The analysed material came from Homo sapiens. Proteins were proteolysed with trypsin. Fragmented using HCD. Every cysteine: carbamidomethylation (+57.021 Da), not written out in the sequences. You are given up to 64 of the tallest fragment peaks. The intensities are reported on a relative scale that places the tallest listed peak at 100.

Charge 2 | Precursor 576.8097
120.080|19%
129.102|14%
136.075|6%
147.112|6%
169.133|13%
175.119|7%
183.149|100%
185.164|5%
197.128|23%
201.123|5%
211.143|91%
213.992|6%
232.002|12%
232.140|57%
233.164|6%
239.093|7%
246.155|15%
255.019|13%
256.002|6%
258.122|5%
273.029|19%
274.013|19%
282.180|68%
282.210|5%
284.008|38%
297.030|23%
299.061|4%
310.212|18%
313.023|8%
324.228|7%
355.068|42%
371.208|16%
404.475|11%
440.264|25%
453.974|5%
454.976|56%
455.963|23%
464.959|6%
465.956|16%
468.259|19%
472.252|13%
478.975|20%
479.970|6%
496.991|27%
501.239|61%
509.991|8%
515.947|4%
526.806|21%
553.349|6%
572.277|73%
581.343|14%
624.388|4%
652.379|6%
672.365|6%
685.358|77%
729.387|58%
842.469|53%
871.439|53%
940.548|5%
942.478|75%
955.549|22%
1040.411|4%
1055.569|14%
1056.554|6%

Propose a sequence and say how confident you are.
PLAWLAPGDGR [near certain]

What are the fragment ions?
183.149 = a2+; 211.143 = b2+; 685.358 = y7+; 942.478 = y9+; 572.277 = y6+; 282.180 = b3+; 501.239 = y5+; 232.140 = y2+; 871.439 = y8+; 440.264 = a4+; 468.259 = b4+; 371.208 = int LAW; 581.343 = b5+; 1055.569 = y10+; 175.119 = y1+; 553.349 = a5+; 652.379 = b6+; 258.122 = int AW; 624.388 = a6+